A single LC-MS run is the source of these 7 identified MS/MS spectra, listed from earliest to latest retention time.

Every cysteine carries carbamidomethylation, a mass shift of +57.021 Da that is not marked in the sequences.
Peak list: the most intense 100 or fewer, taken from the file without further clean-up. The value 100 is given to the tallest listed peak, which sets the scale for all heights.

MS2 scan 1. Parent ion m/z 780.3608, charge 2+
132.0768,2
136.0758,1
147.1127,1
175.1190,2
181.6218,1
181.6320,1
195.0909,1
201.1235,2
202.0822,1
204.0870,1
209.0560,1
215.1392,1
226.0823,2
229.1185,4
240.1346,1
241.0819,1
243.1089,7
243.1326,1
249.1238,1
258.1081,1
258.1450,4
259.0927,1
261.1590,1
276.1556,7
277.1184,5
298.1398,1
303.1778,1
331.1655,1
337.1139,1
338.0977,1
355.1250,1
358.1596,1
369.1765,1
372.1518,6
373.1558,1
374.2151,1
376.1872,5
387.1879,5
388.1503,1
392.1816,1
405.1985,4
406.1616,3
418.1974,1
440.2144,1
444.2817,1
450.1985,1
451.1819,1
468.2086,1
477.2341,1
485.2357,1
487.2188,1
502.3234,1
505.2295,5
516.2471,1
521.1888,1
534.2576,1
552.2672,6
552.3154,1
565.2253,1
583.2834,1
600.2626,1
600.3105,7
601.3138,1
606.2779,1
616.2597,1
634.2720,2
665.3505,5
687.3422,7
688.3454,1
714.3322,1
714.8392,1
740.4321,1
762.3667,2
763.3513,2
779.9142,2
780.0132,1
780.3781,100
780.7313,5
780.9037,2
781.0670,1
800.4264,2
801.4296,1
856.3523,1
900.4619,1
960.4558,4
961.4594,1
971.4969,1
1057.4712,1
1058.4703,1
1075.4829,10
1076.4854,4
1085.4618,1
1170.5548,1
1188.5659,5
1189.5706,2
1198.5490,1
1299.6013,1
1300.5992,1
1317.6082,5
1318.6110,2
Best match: NQEIDCLSPEAQR (very high)
Monoisotopic mass: 1558.7046 Da; Backbone bonds with an ion: 11 of 12; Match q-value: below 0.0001; Organism: Cricetulus griseus; Neutral mass: 1558.707 Da
Explained peaks: 175.1190 -> y1; 201.1235 -> LS internal; 215.1392 -> EI-CO internal; 226.0823 -> b2-NH3; 229.1185 -> ID internal; 243.1089 -> b2; 243.1326 -> EI internal; 258.1081 -> QE internal; 298.1398 -> PEA internal; 303.1778 -> y2; 355.1250 -> b3-NH3; 358.1596 -> EID internal; 372.1518 -> b3; 373.1558 -> b3 M+1; 374.2151 -> y3; 468.2086 -> b4-NH3; 485.2357 -> b4; 583.2834 -> y5-NH3; 600.2626 -> b5; 600.3105 -> y5; 601.3138 -> y5 M+1; 687.3422 -> y6; 688.3454 -> y6 M+1; 714.3322 -> y12-H2O(2+); 714.8392 -> y12-H2O(2+) M+1; 800.4264 -> y7; 801.4296 -> y7 M+1; 856.3523 -> b7-NH3; 960.4558 -> y8; 961.4594 -> y8 M+1; 1057.4712 -> b9; 1058.4703 -> b9 M+1; 1075.4829 -> y9; 1076.4854 -> y9 M+1; 1170.5548 -> y10-H2O; 1188.5659 -> y10; 1189.5706 -> y10 M+1; 1299.6013 -> y11-H2O; 1300.5992 -> y11-H2O M+1; 1317.6082 -> y11; 1318.6110 -> y11 M+1

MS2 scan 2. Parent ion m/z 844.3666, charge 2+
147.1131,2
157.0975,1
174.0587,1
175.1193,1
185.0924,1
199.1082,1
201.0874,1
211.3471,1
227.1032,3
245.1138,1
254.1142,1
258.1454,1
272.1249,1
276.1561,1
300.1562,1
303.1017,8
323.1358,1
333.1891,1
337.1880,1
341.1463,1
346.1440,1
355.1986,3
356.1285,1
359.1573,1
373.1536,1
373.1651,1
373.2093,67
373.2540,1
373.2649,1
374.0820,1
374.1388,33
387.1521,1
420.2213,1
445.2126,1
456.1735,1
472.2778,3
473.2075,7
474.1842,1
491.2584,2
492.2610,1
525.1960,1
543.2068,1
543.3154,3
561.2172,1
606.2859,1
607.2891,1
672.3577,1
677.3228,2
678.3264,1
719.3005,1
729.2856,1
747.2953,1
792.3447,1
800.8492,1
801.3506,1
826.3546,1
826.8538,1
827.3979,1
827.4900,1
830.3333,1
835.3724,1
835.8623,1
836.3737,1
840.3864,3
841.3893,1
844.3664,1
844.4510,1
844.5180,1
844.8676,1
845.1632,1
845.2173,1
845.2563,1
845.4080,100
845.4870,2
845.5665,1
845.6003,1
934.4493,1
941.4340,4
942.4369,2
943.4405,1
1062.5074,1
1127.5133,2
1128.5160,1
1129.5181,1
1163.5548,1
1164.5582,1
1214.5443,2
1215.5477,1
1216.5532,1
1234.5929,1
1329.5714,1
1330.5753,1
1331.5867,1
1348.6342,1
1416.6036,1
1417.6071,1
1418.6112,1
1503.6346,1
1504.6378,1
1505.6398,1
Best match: SPSSDSWTYADASTGR (high)
Monoisotopic mass: 1686.7122 Da; Backbone bonds with an ion: 14 of 15; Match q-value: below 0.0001; Neutral mass: 1686.719 Da
Explained peaks: 157.0975 -> a2; 175.1193 -> y1; 185.0924 -> b2; 254.1142 -> b3-H2O; 272.1249 -> b3; 333.1891 -> y3; 341.1463 -> b4-H2O; 359.1573 -> b4; 420.2213 -> y4; 456.1735 -> b5-H2O; 474.1842 -> b5; 491.2584 -> y5; 492.2610 -> y5 M+1; 543.2068 -> b6-H2O; 561.2172 -> b6; 606.2859 -> y6; 607.2891 -> y6 M+1; 677.3228 -> y7; 678.3264 -> y7 M+1; 719.3005 -> a7; 729.2856 -> b7-H2O; 747.2953 -> b7; 800.8492 -> y15(2+); 801.3506 -> y15(2+) M+1; 830.3333 -> b8-H2O; 840.3864 -> y8; 841.3893 -> y8 M+1; 844.3664 -> p(2+); 844.8676 -> p(2+) M+1; 941.4340 -> y9; 942.4369 -> y9 M+1; 943.4405 -> y9 M+2; 1127.5133 -> y10; 1128.5160 -> y10 M+1; 1129.5181 -> y10 M+2; 1214.5443 -> y11; 1215.5477 -> y11 M+1; 1216.5532 -> y11 M+2; 1329.5714 -> y12; 1330.5753 -> y12 M+1; 1331.5867 -> y12 M+2; 1416.6036 -> y13; 1417.6071 -> y13 M+1; 1418.6112 -> y13 M+2; 1503.6346 -> y14; 1504.6378 -> y14 M+1; 1505.6398 -> y14 M+2

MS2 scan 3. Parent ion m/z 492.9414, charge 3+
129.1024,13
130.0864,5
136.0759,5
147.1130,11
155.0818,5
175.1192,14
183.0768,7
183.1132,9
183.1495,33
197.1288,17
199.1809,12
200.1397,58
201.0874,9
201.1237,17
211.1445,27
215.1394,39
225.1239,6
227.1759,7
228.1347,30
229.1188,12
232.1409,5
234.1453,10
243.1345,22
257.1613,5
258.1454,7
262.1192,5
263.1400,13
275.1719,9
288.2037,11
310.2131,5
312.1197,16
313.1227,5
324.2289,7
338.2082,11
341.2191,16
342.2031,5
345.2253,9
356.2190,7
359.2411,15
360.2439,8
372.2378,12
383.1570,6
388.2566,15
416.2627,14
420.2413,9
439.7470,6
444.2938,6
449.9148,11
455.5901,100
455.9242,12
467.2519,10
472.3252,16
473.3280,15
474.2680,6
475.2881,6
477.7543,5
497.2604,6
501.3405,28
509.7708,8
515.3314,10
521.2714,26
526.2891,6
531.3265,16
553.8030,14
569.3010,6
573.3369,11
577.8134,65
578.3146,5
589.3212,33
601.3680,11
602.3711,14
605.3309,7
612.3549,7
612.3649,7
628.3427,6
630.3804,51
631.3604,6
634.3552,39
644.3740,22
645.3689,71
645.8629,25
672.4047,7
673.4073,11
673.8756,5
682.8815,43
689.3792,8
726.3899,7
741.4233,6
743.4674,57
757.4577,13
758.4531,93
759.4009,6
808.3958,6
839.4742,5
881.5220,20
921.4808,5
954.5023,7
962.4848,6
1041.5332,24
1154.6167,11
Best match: FTKLDLEDVQLR (high)
Monoisotopic mass: 1475.7984 Da; Backbone bonds with an ion: 6 of 11; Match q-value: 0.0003; Organism: Cricetulus griseus; Neutral mass: 1475.802 Da
Explained peaks: 175.1192 -> y1; 288.2037 -> y2; 416.2627 -> y3; 515.3314 -> y4; 605.3309 -> b5; 759.4009 -> y6; 962.4848 -> b8
Probable second peptide in the scan: IPLLSDLNHQISK [z=3] - 147.1130 -> y1; 211.1445 -> b2; 234.1453 -> y2; 324.2289 -> b3; 475.2881 -> y4; 726.3899 -> y6; 839.4742 -> y7; 954.5023 -> y8; 1041.5332 -> y9; 1154.6167 -> y10

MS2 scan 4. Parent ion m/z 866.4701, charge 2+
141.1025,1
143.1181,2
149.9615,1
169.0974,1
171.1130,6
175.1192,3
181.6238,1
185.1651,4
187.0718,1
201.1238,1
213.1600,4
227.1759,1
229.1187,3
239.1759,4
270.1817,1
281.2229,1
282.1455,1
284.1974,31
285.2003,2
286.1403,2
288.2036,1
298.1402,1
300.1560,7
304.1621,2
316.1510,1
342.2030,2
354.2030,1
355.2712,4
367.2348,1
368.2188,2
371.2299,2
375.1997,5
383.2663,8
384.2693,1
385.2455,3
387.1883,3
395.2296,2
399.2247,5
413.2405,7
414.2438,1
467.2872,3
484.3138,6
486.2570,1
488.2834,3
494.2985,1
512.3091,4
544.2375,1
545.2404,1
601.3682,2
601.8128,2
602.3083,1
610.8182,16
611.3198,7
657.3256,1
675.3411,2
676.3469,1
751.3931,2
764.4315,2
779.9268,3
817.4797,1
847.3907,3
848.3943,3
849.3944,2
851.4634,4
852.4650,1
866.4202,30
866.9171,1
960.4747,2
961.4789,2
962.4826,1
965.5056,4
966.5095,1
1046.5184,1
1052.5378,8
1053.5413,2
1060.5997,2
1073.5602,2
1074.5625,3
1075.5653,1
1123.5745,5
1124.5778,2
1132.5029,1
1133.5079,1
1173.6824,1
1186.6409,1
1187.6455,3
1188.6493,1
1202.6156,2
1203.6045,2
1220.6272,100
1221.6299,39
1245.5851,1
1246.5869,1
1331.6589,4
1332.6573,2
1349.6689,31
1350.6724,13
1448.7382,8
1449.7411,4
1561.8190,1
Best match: GLLVEPASNSYLLAER (very high)
Monoisotopic mass: 1730.9203 Da; Backbone bonds with an ion: 14 of 15; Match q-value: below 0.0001; Organism: Cricetulus griseus; Neutral mass: 1730.926 Da
Explained peaks: 141.1025 -> PA-CO internal; 143.1181 -> a2; 169.0974 -> PA internal; 171.1130 -> b2; 175.1192 -> y1; 185.1651 -> LV-CO internal; 201.1238 -> VE-CO internal; 213.1600 -> LV internal; 227.1759 -> LL internal; 229.1187 -> VE internal; 284.1974 -> b3; 285.2003 -> b3 M+1; 298.1402 -> EPA internal; 304.1621 -> y2; 342.2030 -> LVE internal; 355.2712 -> a4; 375.1997 -> y3; 383.2663 -> b4; 384.2693 -> b4 M+1; 484.3138 -> a5; 488.2834 -> y4; 494.2985 -> b5-H2O; 512.3091 -> b5; 601.3682 -> y5; 601.8128 -> y11-H2O(2+); 610.8182 -> y11(2+); 611.3198 -> y11(2+) M+1; 675.3411 -> y12(2+); 764.4315 -> y6; 851.4634 -> y7; 852.4650 -> y7 M+1; 965.5056 -> y8; 966.5095 -> y8 M+1; 1052.5378 -> y9; 1053.5413 -> y9 M+1; 1123.5745 -> y10; 1124.5778 -> y10 M+1; 1202.6156 -> y11-H2O; 1203.6045 -> y11-NH3; 1220.6272 -> y11; 1221.6299 -> y11 M+1; 1331.6589 -> y12-H2O; 1332.6573 -> y12-H2O M+1; 1349.6689 -> y12; 1350.6724 -> y12 M+1; 1448.7382 -> y13; 1449.7411 -> y13 M+1; 1561.8190 -> y14
Probable second peptide in the scan: DNSNIILLGDSQGDLR [z=2] - 288.2036 -> y2; 544.2375 -> b5; 657.3256 -> b6; 847.3907 -> y8; 960.4747 -> y9; 1073.5602 -> y10; 1186.6409 -> y11

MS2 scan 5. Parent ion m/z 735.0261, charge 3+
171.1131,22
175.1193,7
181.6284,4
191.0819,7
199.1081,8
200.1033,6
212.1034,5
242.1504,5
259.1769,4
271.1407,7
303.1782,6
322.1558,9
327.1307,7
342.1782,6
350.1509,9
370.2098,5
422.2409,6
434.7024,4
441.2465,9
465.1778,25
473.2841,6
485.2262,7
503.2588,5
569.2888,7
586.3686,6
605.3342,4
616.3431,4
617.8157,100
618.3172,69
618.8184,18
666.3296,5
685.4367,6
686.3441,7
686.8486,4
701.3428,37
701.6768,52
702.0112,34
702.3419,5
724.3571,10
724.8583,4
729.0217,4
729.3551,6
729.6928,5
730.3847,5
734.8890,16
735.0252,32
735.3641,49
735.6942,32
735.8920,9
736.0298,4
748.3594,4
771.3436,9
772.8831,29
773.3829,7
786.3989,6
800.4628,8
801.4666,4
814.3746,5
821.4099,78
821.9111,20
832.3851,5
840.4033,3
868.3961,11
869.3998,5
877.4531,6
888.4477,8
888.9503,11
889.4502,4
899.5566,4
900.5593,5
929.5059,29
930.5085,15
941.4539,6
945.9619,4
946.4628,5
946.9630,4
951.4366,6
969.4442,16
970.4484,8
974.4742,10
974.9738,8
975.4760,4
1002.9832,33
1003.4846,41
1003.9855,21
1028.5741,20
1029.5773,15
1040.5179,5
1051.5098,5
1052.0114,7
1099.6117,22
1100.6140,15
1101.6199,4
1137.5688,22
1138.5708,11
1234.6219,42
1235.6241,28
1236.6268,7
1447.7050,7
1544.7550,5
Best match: TPGGDGFSLHPPYFNLAEGAR (very high)
Monoisotopic mass: 2202.0494 Da; Backbone bonds with an ion: 16 of 20; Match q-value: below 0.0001; Organism: Cricetulus griseus; Neutral mass: 2202.056 Da
Explained peaks: 171.1131 -> a2; 175.1193 -> y1; 199.1081 -> b2; 212.1034 -> PGG internal; 303.1782 -> y3; 327.1307 -> PGGD internal; 485.2262 -> b10(2+); 503.2588 -> y5; 569.2888 -> y10(2+); 616.3431 -> y6; 617.8157 -> y11(2+); 618.3172 -> y11(2+) M+1; 618.8184 -> y11(2+) M+2; 686.3441 -> y12(2+); 686.8486 -> y12(2+) M+1; 701.3428 -> y20(3+); 701.6768 -> y20(3+) M+1; 702.0112 -> y20(3+) M+2; 702.3419 -> y20(3+) M+3; 729.0217 -> p-H2O(3+); 729.3551 -> p-H2O(3+) M+1; 729.6928 -> p-H2O(3+) M+2; 730.3847 -> y7; 735.0252 -> p(3+); 735.3641 -> p(3+) M+1; 735.6942 -> p(3+) M+2; 736.0298 -> p(3+) M+3; 786.3989 -> y14(2+); 814.3746 -> b9-H2O; 832.3851 -> b9; 877.4531 -> y8; 888.4477 -> y16(2+); 888.9503 -> y16(2+) M+1; 889.4502 -> y16(2+) M+2; 941.4539 -> a10; 945.9619 -> y17(2+); 946.4628 -> y17(2+) M+1; 946.9630 -> y17(2+) M+2; 951.4366 -> b10-H2O; 969.4442 -> b10; 970.4484 -> b10 M+1; 974.4742 -> y18(2+); 974.9738 -> y18(2+) M+1; 975.4760 -> y18(2+) M+2; 1002.9832 -> y19(2+); 1003.4846 -> y19(2+) M+1; 1003.9855 -> y19(2+) M+2; 1040.5179 -> y9; 1051.5098 -> y20(2+); 1052.0114 -> y20(2+) M+1; 1137.5688 -> y10; 1138.5708 -> y10 M+1; 1234.6219 -> y11; 1235.6241 -> y11 M+1; 1236.6268 -> y11 M+2
Probable second peptide in the scan: VAAQAVEDVLNIAR [z=2] - 242.1504 -> b3; 370.2098 -> b4; 441.2465 -> b5; 473.2841 -> y4; 586.3686 -> y5; 685.4367 -> y6; 800.4628 -> y7; 929.5059 -> y8; 1028.5741 -> y9; 1099.6117 -> y10

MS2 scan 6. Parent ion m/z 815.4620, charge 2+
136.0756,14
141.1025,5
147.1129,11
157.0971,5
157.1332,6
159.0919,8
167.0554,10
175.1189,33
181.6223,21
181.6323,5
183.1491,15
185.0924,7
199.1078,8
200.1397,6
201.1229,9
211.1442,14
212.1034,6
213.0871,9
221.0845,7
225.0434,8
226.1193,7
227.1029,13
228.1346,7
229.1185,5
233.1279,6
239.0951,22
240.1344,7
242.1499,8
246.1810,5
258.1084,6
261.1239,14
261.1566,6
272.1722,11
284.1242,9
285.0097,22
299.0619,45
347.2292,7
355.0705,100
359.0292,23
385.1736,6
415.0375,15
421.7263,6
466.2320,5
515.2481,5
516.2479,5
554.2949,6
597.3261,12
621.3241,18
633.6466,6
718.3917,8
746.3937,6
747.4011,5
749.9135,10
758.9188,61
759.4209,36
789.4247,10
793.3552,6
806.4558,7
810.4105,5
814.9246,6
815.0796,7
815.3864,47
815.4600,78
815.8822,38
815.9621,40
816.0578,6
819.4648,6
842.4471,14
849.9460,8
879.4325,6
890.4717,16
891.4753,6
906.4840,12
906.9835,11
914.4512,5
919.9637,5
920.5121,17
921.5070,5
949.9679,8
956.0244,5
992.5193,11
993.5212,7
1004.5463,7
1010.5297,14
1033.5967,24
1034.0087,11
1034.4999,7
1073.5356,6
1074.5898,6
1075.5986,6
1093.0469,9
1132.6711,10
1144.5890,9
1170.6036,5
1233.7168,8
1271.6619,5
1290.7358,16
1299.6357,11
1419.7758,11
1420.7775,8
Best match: IPEGTVLTLDMLTVK (very high)
Monoisotopic mass: 1628.9059 Da; Backbone bonds with an ion: 12 of 14; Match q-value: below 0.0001; Neutral mass: 1628.909 Da
Explained peaks: 147.1129 -> y1; 183.1491 -> a2; 211.1442 -> b2; 246.1810 -> y2; 284.1242 -> PEG internal; 347.2292 -> y3; 385.1736 -> PEGT internal; 597.3261 -> b6; 749.9135 -> y14-H2O(2+); 758.9188 -> y14(2+); 759.4209 -> y14(2+) M+1; 806.4558 -> p-H2O(2+); 815.4600 -> p(2+); 815.9621 -> p(2+) M+1; 819.4648 -> y7; 920.5121 -> y8; 1033.5967 -> y9; 1132.6711 -> y10; 1170.6036 -> b11; 1233.7168 -> y11; 1290.7358 -> y12; 1419.7758 -> y13; 1420.7775 -> y13 M+1
Probable second peptide in the scan: SLTHTQAASLPYVALTAWSAINK [z=3] - 201.1229 -> b2; 261.1566 -> y2; 718.3917 -> y6; 789.4247 -> y7; 810.4105 -> b8; 890.4717 -> y8; 1010.5297 -> b10; 1074.5898 -> y10

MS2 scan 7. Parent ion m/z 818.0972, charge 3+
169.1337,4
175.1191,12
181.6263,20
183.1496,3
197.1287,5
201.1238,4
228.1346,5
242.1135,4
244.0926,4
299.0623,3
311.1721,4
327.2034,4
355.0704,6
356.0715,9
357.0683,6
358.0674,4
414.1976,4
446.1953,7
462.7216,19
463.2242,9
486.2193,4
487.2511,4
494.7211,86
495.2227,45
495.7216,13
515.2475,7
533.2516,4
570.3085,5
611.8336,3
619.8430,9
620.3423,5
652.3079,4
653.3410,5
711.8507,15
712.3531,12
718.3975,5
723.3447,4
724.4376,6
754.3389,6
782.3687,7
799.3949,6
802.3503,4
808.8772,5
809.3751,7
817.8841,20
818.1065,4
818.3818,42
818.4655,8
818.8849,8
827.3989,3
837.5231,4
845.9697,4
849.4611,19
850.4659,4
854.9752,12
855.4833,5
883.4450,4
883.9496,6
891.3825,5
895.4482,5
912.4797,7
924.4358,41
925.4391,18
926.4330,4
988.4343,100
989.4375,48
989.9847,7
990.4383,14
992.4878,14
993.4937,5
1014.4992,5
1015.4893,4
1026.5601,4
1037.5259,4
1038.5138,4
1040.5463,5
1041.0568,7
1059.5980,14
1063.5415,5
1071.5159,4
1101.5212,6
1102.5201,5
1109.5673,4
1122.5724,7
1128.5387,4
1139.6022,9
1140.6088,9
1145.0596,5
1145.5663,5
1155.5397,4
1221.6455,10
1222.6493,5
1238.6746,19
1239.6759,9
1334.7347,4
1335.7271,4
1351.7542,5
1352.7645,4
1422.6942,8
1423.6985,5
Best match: ADTNLGNILLNVLIPPNM[+15.9949]PCTR (very high)
Monoisotopic mass: 2451.2614 Da; Backbone bonds with an ion: 10 of 21; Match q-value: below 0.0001; Neutral mass: 2451.270 Da
Explained peaks: 175.1191 -> y1; 228.1346 -> NL internal; 327.2034 -> LNV internal; 414.1976 -> y7-CH4SO(2+); 446.1953 -> y7(2+); 462.7216 -> y8-CH4SO(2+); 463.2242 -> y8-CH4SO(2+) M+1; 487.2511 -> a5; 494.7211 -> y8(2+); 495.2227 -> y8(2+) M+1; 495.7216 -> y8(2+) M+2; 515.2475 -> b5; 533.2516 -> y4; 782.3687 -> b8-NH3; 799.3949 -> b8; 891.3825 -> y7; 895.4482 -> b9-NH3; 912.4797 -> b9; 924.4358 -> y8-CH4SO; 925.4391 -> y8-CH4SO M+1; 988.4343 -> y8; 989.4375 -> y8 M+1; 990.4383 -> y8 M+2; 1037.5259 -> y9-CH4SO; 1101.5212 -> y9; 1102.5201 -> y9 M+1; 1122.5724 -> b11-NH3; 1139.6022 -> b11; 1140.6088 -> b11 M+1; 1221.6455 -> b12-NH3; 1222.6493 -> b12-NH3 M+1; 1238.6746 -> b12; 1239.6759 -> b12 M+1; 1334.7347 -> b13-NH3; 1335.7271 -> b13-NH3 M+1; 1351.7542 -> b13; 1352.7645 -> b13 M+1

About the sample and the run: The sample is from Cricetulus griseus. The proteins were cleaved with trypsin. Instrument: Orbitrap Eclipse (fragmentation by HCD).